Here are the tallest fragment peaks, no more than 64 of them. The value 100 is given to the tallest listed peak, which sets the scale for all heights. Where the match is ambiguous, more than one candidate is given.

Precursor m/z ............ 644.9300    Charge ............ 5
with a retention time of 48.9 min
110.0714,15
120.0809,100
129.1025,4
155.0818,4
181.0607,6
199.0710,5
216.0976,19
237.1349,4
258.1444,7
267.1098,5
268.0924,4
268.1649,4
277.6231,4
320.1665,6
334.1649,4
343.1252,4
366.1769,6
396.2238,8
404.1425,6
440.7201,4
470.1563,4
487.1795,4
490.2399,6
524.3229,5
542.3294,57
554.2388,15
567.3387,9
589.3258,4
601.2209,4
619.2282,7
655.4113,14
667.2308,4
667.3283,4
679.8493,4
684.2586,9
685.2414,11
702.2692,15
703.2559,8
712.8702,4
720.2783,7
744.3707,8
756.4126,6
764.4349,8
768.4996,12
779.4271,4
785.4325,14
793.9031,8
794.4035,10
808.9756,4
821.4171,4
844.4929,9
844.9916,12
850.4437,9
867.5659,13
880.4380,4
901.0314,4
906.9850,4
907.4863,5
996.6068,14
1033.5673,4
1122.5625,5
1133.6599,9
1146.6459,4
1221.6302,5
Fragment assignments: 542.3294 = y5; 655.4113 = y6 +L; 768.4996 = y7 +L; 867.5659 = y8 +V; 996.6068 = y9 +E; 1133.6599 = y10 +H; 567.3387 = y10(2+); 808.9756 = y15(2+); 844.4929 = y16(2+) +A; 901.0314 = y17(2+) +I; 785.4325 = y22(3+); 216.0976 = b2 +SQ; 619.2282 = b6; 720.2783 = b7 +T; 129.1025 = y1-H2O; 258.1444 = y2-NH3; 199.0710 = b2-NH3; 487.1795 = b5-NH3; 601.2209 = b6-H2O; 702.2692 = b7-H2O; 703.2559 = b7-NH3; 155.0818 = int. PG; 237.1349 = int. VH; 267.1098 = int. HE; 268.1649 = int. LPG; 366.1769 = int. EVH; 396.2238 = int. PGLQ; 404.1425 = int. SSND; 554.2388 = int. PTAM[Oxidation]H; 110.0714 = imm(H); 120.0809 = imm(F); 844.9916 = y16(2+) isotope
Likeliest peptide: SQSSNDTFPTAM[Oxidation]HIAAAIEVHEVLLPGLQK
Confidence: 0.90
Close rivals: none close
Mods: oxidation on M12 | Monoisotopic mass: 3219.6234 Da | Precursor error: -3.0 ppm

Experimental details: Sampled organism(s): Homo sapiens. Proteins were digested with trypsin. Spectra were acquired by HCD fragmentation.